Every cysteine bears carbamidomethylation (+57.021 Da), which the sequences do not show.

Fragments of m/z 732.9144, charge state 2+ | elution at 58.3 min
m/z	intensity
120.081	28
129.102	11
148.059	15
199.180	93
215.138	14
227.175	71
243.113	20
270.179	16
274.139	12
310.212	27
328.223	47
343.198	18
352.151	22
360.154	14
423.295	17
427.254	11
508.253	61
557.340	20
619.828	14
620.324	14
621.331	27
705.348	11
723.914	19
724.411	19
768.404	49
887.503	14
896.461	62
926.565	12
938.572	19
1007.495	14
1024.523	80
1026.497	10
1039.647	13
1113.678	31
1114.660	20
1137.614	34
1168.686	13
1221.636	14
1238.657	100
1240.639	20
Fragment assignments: y1 +E at 148.059; y3 +FG at 352.151; y4 +R at 508.253; y5 +L at 621.331; y6 +F at 768.404; y7 +Q at 896.461; y8 +Q at 1024.523; y9 +L at 1137.614; y10 +T at 1238.657; y10^2 at 619.828; b2 +II at 227.175; b3 +T at 328.223; b9 at 1113.678; b9^2 at 557.340; y8-NH3 at 1007.495; y10-NH3 at 1221.636; b3-H2O at 310.212; b4-H2O at 423.295; a2 at 199.180; prec-H2O^2 at 723.914; prec-NH3^2 at 724.411; internal IT at 215.138; internal TLQ at 343.198; imm F at 120.081; y10^2+i at 620.324
Best hit: IITLQQFLRFGE (99%)
Formula: C69H109N17O18
Calculated monoisotopic mass: 1463.8136 Da
Explained intensity: 81%
Cleavages seen: 9 of 11
Neutral mass: 1463.814 Da

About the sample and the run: Experimental condition: run type: standard. Peptides were fragmented with HCD. Source: synthetic peptides.